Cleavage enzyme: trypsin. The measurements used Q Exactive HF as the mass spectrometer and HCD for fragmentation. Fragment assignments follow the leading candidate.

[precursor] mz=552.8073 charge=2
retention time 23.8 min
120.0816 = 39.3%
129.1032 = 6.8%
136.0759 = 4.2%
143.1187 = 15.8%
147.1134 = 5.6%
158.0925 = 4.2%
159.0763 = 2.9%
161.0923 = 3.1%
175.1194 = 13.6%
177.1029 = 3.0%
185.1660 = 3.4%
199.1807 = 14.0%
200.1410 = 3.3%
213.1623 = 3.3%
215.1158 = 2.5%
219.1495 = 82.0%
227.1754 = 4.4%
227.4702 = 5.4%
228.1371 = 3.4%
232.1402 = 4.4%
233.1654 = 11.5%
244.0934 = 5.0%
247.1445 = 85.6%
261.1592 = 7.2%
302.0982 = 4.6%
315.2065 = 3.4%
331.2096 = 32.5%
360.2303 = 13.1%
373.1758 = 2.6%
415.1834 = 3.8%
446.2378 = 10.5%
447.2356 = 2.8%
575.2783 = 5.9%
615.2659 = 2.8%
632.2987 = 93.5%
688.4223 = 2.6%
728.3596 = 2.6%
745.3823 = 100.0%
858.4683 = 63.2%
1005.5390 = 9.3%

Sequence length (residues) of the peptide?
10 residues long.

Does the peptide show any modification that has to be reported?
No, nothing to report.

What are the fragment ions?
y_1 175.1194 | y_2 232.1402 | y_3 331.2096 | y_4 446.2378 | y_5 575.2783 | y_6 632.2987 | y_7 745.3823 | y_8 858.4683 | y_9 1005.5390 | b_2 247.1445 | b_3 360.2303 | y_1-NH3 158.0925 | y_2-NH3 215.1158 | y_7-NH3 728.3596 | a_2 219.1495 | int. IL-CO 199.1807 | int. IL 227.1754 | int. FI-CO 233.1654 | int. FI 261.1592 | int. GED 302.0982 | int. LGED 415.1834 | imm F 120.0816

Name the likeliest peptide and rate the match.
VFILGEDVGR
How sure: almost certain

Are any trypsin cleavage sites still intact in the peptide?
Count: 0.